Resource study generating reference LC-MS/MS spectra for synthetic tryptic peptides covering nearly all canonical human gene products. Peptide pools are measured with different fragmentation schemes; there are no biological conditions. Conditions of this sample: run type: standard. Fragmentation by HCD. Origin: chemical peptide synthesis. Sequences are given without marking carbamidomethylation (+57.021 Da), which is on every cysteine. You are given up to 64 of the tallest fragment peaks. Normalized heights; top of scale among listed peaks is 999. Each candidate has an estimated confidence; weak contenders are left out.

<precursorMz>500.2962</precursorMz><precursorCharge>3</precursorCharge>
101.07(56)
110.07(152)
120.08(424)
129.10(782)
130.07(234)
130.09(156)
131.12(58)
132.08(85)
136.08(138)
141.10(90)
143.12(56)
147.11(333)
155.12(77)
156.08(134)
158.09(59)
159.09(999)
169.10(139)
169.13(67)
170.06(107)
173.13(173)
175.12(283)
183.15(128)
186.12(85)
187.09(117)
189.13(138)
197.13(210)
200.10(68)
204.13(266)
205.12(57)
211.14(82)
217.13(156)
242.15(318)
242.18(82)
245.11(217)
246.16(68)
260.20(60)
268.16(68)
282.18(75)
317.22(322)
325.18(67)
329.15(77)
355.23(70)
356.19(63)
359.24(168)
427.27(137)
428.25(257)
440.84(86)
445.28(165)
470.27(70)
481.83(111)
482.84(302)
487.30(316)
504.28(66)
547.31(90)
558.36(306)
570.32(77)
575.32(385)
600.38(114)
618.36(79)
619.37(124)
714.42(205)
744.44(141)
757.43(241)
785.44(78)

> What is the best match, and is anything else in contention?
#1 KVEFAPLNIQLAR | 0.99

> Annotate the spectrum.
101.07 is imm Q, 120.08 is imm F, 158.09 is y1-NH3, 175.12 is y1, 211.14 is b2-NH3, 246.16 is y2, 282.18 is APL internal, 325.18 is PLN internal, 355.23 is IQL internal, 356.19 is NIQ internal, 359.24 is y3, 470.27 is y4-NH3, 487.30 is y4, 504.28 is b4, 575.32 is b5, 600.38 is y5, 618.36 is b11-H2O^2, 714.42 is y6

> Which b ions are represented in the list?
b4 and b5.

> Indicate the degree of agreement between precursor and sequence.
By calculation the m/z is 500.2962, which means an error of 0.0 ppm.